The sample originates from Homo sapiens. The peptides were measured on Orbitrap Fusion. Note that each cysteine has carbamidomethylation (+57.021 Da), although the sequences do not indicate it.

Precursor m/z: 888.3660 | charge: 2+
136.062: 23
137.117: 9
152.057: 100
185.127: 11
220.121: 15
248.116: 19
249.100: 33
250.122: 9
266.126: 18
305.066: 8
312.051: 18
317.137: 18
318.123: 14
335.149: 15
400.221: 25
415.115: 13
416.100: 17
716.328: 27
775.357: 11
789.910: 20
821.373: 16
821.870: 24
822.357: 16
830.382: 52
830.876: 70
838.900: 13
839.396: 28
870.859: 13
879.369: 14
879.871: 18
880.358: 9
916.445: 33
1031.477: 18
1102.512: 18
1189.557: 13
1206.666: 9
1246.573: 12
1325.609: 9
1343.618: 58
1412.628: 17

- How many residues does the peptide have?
  Number of residues: 16.

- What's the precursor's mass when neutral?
  Mass (neutral) 1774.717 Da, computed as (m/z − 1.00728) × 2.

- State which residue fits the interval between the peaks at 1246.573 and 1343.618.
  The distance between the peaks is 97.045, which fits the residue mass of proline (P), 97.053.

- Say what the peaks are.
  185.13 → y1
400.22 → y3
716.33 → y6
916.45 → y8
1031.48 → y9
1102.51 → y10
1189.56 → y11
1246.57 → y12
1343.62 → y13
266.13 → b2
1325.61 → y13-H2O
1412.63 → y14-H3PO4
775.36 → y15-H3PO4^2+
248.12 → b2-H2O
249.10 → b2-NH3
335.15 → b3-H3PO4
415.12 → b3-H2O
416.10 → b3-NH3
839.40 → precursor-H3PO4^2+
879.37 → precursor-H2O^2+
879.87 → precursor-NH3^2+
305.07 → int. HS(ph)
880.36 → precursor-NH3^2+ isotope

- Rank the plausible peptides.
  QHS(ph)PGSADSLSNDSQR(+10) (prob. 99%)

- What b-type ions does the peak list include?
  b2.

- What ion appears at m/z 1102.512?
  The signal at m/z 1102.512 corresponds to y10, namely the last 10 residues (ADSLSNDSQR), charge 1+.

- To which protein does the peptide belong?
  Protein CBFA2T2 (CBFA2T2, O43439), residues 407 to 422.